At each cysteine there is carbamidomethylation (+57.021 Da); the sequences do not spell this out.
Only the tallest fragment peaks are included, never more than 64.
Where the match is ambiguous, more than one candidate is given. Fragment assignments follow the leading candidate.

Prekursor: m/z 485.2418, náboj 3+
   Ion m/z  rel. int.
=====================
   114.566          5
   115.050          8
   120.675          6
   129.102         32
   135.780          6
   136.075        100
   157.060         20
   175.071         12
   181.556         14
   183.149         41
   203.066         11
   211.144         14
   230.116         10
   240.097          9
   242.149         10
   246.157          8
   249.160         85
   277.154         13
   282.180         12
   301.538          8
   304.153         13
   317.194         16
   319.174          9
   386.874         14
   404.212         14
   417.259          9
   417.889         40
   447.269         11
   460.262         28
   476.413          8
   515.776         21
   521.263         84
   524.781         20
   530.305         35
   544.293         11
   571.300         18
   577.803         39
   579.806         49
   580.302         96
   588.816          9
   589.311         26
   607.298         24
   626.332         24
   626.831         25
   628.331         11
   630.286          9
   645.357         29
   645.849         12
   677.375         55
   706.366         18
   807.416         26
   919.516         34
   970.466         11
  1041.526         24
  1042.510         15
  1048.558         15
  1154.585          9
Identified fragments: 319.174 = y3 +GSR, 447.269 = y4 +K, 607.298 = y5 +C, 304.153 = y5++, 706.366 = y6 +V, 807.416 = y7 +T, 404.212 = y7++, 970.466 = y8 +Y, 1041.526 = y9 +A, 521.263 = y9++, 1154.585 = y10 +L, 577.803 = y10++, 626.332 = y11++ +P, 417.889 = y11+++, 203.066 = b2 +SD, 175.071 = a2, 282.180 = PLA internal, 645.357 = PLAYTV internal, 136.075 = Imm-Y, 626.831 = y11++ isotope
Suggested sequence: SDPLAYTVCKGSR [0.99]
Molecular formula: C61H100N18O21S
Precursor mass error: +0.3 ppm
Intensity explained: 40%
Backbone bonds with an ion: 9 of 12
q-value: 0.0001
Protein: Histone-lysine N-methyltransferase SMYD3 (SMYD3, Q9H7B4)
Protein's organism: Homo sapiens
Neutral mass: 1452.704 Da

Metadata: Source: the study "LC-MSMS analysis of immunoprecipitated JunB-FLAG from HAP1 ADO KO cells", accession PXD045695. Species: Homo sapiens. Sample details: strain: HAP1; material: cells; genotype: ADO knockout, transfected with JUNB-FLAG plasmid; health: chronic myelogenous leukemia derived cell line; treatment: non-targeting control siRNA; dose: 25 nM siRNA; medium: IMDM; extract: JUNB-FLAG immunoprecipitation (Flag-Trap), Arg-C digest. Note that the data were acquired on Orbitrap Eclipse with HCD fragmentation.